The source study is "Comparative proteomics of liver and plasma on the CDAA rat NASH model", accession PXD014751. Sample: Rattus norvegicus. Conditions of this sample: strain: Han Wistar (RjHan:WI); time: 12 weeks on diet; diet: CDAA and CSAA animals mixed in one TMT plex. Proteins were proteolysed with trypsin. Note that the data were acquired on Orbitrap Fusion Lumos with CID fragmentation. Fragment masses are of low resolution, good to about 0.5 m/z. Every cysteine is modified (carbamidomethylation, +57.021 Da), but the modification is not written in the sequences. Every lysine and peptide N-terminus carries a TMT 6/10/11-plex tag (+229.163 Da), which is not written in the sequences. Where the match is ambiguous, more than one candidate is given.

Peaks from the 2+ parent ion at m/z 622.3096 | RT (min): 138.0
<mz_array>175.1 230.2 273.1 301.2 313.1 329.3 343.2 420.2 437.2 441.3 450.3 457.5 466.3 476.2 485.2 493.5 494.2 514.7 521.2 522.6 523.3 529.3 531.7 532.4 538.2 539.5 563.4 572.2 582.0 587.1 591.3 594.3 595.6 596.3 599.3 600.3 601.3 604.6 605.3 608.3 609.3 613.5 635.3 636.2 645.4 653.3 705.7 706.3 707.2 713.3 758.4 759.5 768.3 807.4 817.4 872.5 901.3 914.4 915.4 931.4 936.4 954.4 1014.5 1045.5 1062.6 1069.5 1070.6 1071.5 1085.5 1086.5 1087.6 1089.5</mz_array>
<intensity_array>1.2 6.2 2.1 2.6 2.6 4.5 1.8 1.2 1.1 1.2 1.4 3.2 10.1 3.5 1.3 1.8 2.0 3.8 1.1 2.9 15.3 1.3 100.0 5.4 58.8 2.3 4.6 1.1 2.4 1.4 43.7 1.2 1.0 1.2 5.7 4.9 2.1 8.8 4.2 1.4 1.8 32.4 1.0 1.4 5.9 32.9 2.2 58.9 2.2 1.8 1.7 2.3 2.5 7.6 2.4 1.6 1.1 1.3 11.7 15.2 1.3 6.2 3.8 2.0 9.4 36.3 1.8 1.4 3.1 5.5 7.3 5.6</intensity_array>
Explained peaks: 175.1 y1, 538.2 y4, 653.3 y5, 768.3 y6, 915.4 y7, 329.3 b1, 476.2 b2, 591.3 b3, 706.3 b4, 807.4 b5, 954.4 b6, 1069.5 b7, 273.1 y2-NH3, 301.2 a1, 563.4 a3, 613.5 prec-H2O++, 707.2 b4 isotope, 1070.6 b7 isotope
Candidate peptides:
* VFDDTFDR - 99%
Formula: C53[13C]4H83N12[15N]O18
Theoretical neutral mass: 1242.6084 Da
Precursor mass error: -3.0 ppm
Cleavages seen: 7 of 7
From protein: Carbonic anhydrase 3 (Ca3, P14141)
Specificity: one end was not made by the enzyme
Order not shown by the fragments: none